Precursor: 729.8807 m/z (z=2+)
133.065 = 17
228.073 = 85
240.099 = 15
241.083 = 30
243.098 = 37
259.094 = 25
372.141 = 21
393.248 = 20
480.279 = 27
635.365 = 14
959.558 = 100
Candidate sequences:
- [Acetyl]-AEEQPQVELFVK 90%
PTMs: acetylation on the N-terminus
Formula: C66H103N15O22
Precursor error: +4.5 ppm
Source protein: Chloride intracellular channel protein 1 (CLIC1, O00299)
Species: Homo sapiens
Order not shown by the fragments: A1-E2, P5-V7, E8-L9, F10-K12
Interpreted peaks: y(3) = 393.248, y(5) = 635.365, y(8) = 959.558, y(8)++ = 480.279, b(2) = 243.098, b(3) = 372.141, EE-H2O internal = 241.083, EE internal = 259.094

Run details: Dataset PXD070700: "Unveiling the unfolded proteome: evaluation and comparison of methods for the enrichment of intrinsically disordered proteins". Sample organism: Homo sapiens. The proteins had been digested by trypsin. Which instrument and fragmentation? Orbitrap Exploris 240 and HCD.